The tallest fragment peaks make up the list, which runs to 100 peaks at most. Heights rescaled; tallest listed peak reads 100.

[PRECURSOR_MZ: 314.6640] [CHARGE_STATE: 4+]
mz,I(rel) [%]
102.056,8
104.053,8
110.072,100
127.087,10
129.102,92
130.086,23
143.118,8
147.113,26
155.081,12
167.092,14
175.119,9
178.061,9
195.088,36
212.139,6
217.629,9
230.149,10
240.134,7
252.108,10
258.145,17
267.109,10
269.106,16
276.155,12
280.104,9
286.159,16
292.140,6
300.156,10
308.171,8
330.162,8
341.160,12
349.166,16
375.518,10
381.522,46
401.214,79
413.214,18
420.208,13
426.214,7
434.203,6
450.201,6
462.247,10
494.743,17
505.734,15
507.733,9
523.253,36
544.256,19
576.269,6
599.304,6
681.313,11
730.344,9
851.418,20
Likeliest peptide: LPGHGIHMHEK (prob. 0.99)
Chemical formula: C55H86N18O14S
Intensity explained: 70%
Backbone bonds with an ion: 10 of 10
Protein: S phase cyclin A-associated protein in the ER (Scaper, F8VQ70)
Location: 519-529
Annotated peaks: 110.072 -> imm. H, 129.102 -> y1-H2O, 381.522 -> y10+++, 195.088 -> internal GH, 523.253 -> y9++, 147.113 -> y1, 130.086 -> y1-NH3, 851.418 -> y7, 544.256 -> y4, 413.214 -> y3, 258.145 -> y2-H2O, 494.743 -> y8++, 269.106 -> internal HM, 167.092 -> internal GH-CO, 155.081 -> internal PG, 276.155 -> y2, 341.160 -> y5++, 681.313 -> y5, 127.087 -> internal PG-CO, 252.108 -> internal GHG, 267.109 -> internal HE, 462.247 -> b5, 102.056 -> imm. E, 104.053 -> imm. M, 308.171 -> internal HGI, 330.162 -> y8+++, 426.214 -> y7++, 292.140 -> internal PGH, 599.304 -> internal PGHGIH

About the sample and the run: The specimen is from Mus musculus. The enzyme used for digestion was trypsin. Data acquired on Q Exactive.